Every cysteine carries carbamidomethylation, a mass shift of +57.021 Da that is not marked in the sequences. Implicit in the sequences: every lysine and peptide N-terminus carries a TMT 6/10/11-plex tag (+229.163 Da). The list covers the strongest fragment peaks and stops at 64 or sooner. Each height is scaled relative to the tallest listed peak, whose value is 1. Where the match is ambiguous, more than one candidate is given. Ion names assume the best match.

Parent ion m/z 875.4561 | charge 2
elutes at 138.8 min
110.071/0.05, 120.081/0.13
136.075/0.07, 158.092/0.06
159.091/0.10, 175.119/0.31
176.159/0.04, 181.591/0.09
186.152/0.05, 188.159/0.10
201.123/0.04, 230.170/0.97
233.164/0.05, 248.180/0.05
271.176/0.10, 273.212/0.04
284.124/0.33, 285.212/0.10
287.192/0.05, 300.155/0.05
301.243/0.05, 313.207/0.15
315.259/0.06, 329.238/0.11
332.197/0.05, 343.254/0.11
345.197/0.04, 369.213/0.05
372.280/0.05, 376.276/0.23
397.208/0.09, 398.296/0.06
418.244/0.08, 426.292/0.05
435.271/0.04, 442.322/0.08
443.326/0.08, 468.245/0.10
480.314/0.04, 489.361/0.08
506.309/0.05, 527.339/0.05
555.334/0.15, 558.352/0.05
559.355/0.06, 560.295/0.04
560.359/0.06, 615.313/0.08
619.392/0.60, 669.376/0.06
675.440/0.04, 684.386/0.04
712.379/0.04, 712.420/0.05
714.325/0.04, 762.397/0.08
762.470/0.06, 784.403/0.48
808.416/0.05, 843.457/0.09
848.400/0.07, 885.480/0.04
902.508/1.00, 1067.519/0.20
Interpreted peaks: 120.081 imm(F); 158.092 y1-NH3+; 175.119 y1+; 230.170 tag ion; 271.176 y2-NH3+; 284.124 internal-DPA; 300.155 internal-LEG; 332.197 internal-LAF; 397.208 internal-PADL; 418.244 y3-NH3+; 426.292 b2-CH4SO+; 435.271 y3+; 468.245 internal-PADLA; 506.309 y4+; 555.334 b3-CH4SO+; 615.313 internal-PADLAF; 619.392 y5+; 669.376 b5-CH4SO+; 784.403 b6-CH4SO+; 843.457 parent-CH4SO++; 848.400 b6+; 885.480 y8-NH3+; 902.508 y8+; 1067.519 b9-CH4SO+
Peptide: M(+15.99)LEGGDPADLAFLR
Assignment confidence: 80%
Observed mass: 1748.898 Da

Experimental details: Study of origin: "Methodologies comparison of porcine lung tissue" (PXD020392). This sample is of Sus scrofa domesticus origin. Experimental condition: material: lung tissue; tmt mix: control and hydrogen sulfide inhalation lung samples; fraction: fraction 4. The sample was digested using trypsin. Precursors were fragmented using HCD; instrument: Orbitrap Fusion Lumos.